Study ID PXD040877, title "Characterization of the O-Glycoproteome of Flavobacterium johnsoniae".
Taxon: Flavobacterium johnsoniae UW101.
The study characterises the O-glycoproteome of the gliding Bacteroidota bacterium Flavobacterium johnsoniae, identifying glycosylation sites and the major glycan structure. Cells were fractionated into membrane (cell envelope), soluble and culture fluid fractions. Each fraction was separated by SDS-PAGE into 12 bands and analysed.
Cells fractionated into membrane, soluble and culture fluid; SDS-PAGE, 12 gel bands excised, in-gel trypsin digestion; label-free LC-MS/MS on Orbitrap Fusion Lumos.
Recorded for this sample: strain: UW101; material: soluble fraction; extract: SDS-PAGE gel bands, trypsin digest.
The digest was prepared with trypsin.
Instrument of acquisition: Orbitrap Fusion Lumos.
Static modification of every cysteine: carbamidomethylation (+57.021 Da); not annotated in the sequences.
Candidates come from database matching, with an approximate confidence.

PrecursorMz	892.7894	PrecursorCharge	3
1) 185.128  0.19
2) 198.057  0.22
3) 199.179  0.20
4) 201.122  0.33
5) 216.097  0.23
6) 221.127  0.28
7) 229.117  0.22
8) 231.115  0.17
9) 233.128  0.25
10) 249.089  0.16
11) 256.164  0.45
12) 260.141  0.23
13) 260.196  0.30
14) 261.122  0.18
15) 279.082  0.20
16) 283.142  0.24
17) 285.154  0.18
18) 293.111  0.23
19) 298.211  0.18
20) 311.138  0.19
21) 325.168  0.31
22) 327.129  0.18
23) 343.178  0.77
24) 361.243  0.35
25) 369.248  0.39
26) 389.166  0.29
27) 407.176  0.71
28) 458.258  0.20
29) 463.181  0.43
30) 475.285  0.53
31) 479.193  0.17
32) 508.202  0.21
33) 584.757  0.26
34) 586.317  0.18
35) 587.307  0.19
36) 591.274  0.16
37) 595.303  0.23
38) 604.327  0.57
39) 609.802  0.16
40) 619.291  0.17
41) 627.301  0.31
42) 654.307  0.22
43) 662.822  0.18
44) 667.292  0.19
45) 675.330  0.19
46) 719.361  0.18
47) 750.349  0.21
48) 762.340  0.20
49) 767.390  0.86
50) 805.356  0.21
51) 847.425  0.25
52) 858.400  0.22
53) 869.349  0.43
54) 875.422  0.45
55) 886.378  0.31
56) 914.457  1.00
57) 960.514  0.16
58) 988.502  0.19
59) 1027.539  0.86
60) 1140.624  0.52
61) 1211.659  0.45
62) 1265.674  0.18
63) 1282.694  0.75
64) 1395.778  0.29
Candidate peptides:
1. KMM[+15.9949]PYSDKGNLIAAILFYENTLK: more likely than not, 80%
2. KM[+15.9949]MPYSDKGNLIAAILFYENTLK: less likely, 20%
Positional isomers that this scan does not fully resolve.
Fragment assignments (best match): y7 at 914.457, y8 at 1027.539, y6 at 767.390, b3-CH4SO at 343.178, y11 at 1282.694, b3 at 407.176, y5 at 604.327, y4 at 475.285, y9 at 1140.624, y10 at 1211.659, int. IAA at 256.164, b7 at 869.349, int. PYSD at 463.181, int. LIAA at 369.248, y3 at 361.243, y2 at 260.196, b3-H2O at 389.166, y12 at 1395.778, b10^2+ at 584.757, int. PY-CO at 233.128, int. FY-CO at 283.142, int. YE at 293.111, b2 at 260.141, int. NT at 216.097, b7-CH4SO at 805.356, int. YENT at 508.202, y4-NH3 at 458.258, int. MM[+15.9949] at 279.082, int. FY at 311.138, b5 at 667.292, int. IA at 185.128, int. GNL at 285.154, int. LIA at 298.211, y5-H2O at 586.317, int. PY at 261.122, y11-NH3 at 1265.674, int. PYSDK at 591.274